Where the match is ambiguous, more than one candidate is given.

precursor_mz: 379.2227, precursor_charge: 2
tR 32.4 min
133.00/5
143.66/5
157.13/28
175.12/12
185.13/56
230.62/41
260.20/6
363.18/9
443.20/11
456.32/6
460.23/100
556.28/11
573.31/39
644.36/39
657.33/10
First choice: LALPGMR (very high)
Mods: none
Theoretical neutral mass: 756.4316 Da
Cleavages seen: 5 of 6
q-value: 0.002
Precursor neutral mass: 756.431 Da
Labelled peaks: 460.23 [y4+], 185.13 [b2+], 230.62 [y4++], 644.36 [y6+], 573.31 [y5+], 157.13 [a2+], 175.12 [y1+], 443.20 [y4-NH3+], 556.28 [y5-NH3+], 363.18 [y3+]

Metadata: Digestion was done with trypsin. Note that the data were acquired on Orbitrap Exploris 480 with HCD fragmentation.